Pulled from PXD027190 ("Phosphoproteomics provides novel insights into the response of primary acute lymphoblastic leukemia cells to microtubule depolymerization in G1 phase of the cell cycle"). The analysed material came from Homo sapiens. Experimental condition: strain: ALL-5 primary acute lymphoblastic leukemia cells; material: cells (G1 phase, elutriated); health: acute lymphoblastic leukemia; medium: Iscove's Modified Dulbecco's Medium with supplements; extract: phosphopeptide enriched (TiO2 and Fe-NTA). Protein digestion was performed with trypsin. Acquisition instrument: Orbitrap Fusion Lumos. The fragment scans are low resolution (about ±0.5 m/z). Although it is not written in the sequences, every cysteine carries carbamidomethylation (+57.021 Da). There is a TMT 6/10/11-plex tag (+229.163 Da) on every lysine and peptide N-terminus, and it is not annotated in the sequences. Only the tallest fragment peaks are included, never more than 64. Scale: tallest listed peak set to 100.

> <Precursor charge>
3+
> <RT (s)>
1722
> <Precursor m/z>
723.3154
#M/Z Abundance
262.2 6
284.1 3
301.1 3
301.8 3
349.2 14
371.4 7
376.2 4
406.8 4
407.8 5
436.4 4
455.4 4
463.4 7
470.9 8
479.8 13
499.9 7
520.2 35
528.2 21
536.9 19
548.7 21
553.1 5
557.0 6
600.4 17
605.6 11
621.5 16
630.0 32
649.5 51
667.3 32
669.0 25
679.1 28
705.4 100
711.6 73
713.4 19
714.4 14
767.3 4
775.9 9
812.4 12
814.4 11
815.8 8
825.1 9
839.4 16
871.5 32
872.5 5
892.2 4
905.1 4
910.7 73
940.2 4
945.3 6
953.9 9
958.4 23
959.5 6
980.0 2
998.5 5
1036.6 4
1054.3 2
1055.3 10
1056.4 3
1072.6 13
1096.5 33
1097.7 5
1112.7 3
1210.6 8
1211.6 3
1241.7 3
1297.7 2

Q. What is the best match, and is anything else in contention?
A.
1) ALS(ph)EEAWNSGFM(ox)GNSSR - very strong, 99%

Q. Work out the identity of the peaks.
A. 910.7: b14++ | 649.5: b9++ | 520.2: y5 | 1096.5: b7 | 871.5: y8 | 630.0: y11++ | 667.3: y6 | 669.0: b10-H2O++ | 958.4: y9 | 548.7: b7++ | 536.9: y10++ | 600.4: b9-H3PO4++ | 839.4: b5 | 349.2: y3 | 479.8: y9++ | 1072.6: y10 | 814.4: y7 | 953.9: b15++ | 775.9: b12-H3PO4++ | 825.1: b12++ | 815.8: b12-H2O++ | 470.9: y9-H2O++ | 1210.6: b8 | 557.0: b8-H3PO4++ | 959.5: y9 isotope | 262.2: y2 | 1097.7: b7 isotope | 872.5: y8 isotope | 998.5: b7-H3PO4 | 407.8: y7++ | 905.1: b15-H3PO4++ | 436.4: y8++ | 1211.6: b8 isotope | 1112.7: b8-H3PO4 | 1297.7: b9